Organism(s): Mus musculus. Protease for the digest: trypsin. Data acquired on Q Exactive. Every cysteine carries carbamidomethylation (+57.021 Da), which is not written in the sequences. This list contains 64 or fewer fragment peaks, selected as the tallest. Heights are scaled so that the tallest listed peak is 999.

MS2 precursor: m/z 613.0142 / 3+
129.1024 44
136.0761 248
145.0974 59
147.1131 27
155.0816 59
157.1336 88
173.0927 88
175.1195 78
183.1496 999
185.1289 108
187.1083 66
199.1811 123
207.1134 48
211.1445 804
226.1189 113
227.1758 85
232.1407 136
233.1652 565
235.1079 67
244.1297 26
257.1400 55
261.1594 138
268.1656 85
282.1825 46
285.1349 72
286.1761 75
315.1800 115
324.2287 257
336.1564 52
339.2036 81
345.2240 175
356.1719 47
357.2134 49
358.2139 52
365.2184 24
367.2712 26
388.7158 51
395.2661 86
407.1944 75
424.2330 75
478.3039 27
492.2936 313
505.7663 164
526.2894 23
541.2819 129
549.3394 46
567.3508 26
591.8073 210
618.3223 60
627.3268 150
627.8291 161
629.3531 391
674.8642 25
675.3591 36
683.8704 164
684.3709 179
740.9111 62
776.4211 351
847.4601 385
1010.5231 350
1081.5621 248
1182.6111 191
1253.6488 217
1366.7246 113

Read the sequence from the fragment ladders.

With m/z 613.0142 and charge 3+, the precursor has a neutral mass of 1836.021 Da.

For the y series, read from the C-terminus and start from water plus a proton (19.018):
y1 175.1195: +156.1017 = R
y2 232.1407: +57.0212 = G
y3 345.2240: +113.0833 = L/I
y4 492.2936: +147.0696 = F
y5 629.3531: +137.0595 = H
y6 776.4211: +147.0680 = F
y7 847.4601: +71.0390 = A
y8 1010.5231: +163.0630 = Y
y9 1081.5621: +71.0390 = A
y10 1182.6111: +101.0490 = T
y11 1253.6488: +71.0377 = A
y12 1366.7246: +113.0758 = L/I
From the final y ion to the full peptide (MH+): 470.30 = unidentified residues

b ions: N-terminus first, starting mass one proton (1.007):
b2 261.1594: +260.1521 = a mass that would fit F + L/I
b3 358.2139: +97.0545 = P

Across the two ladders, b 358.2139 to the complement of y 1366.7246: 113.10 = L/I

Partial sequence: (260.1521 Da)PLLATAYAFHFLGR. L stands for leucine or isoleucine, which have the same mass.

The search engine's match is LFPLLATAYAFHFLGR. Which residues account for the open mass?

The gap of 260.1521 is LF, calculated 260.152.
Total: 1836.009 Da calculated, 1836.021 Da from the precursor.

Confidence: very strong
Fragment assignments:
| m/z | ion |
|---|---|
| 183.1496 | internal PL-CO |
| 211.1445 | internal PL |
| 233.1652 | a2 |
| 629.3531 | y5 |
| 847.4601 | y7 |
| 776.4211 | y6 |
| 1010.5231 | y8 |
| 492.2936 | y4 |
| 324.2287 | internal PLL |
| 1081.5621 | y9 |
| 136.0761 | immonium Y |
| 1253.6488 | y11 |
| 591.8073 | y10²⁺ |
| 1182.6111 | y10 |
| 684.3709 | y12²⁺ iso1 |
| 345.2240 | y3 |
| 505.7663 | y8²⁺ |
| 683.8704 | y12²⁺ |
| 627.8291 | y11²⁺ iso1 |
| 627.3268 | y11²⁺ |
| 261.1594 | b2 |
| 232.1407 | y2 |
| 541.2819 | y9²⁺ |
| 199.1811 | internal LL-CO |
| 315.1800 | y5²⁺ |
| 1366.7246 | y12 |
| 226.1189 | internal ATA-H2O |
| 185.1289 | internal LA |
| 157.1336 | internal LA-CO |
| 173.0927 | internal AT |
| 395.2661 | internal PLLA |
| 268.1656 | internal LAT-H2O |
| 227.1758 | internal LL |
| 175.1195 | y1 |
| 407.1944 | internal ATAY |
| 286.1761 | internal LAT |
| 424.2330 | y7²⁺ |
| 285.1349 | internal FH |
| 235.1079 | internal AY |
| 618.3223 | y11-H2O²⁺ |
| 145.0974 | internal AT-CO |
| 155.0816 | internal AT-H2O |
| 257.1400 | internal FH-CO |
| 358.2139 | b3 |
| 336.1564 | internal TAY |
| 388.7158 | y6²⁺ |
| 357.2134 | internal LATA |
| 207.1134 | internal AY-CO |
| 356.1719 | internal AFH |
| 675.3591 | y12-NH3²⁺ |
| 244.1297 | internal ATA |
| 567.3508 | internal PLLATA |
| 674.8642 | y12-H2O²⁺ |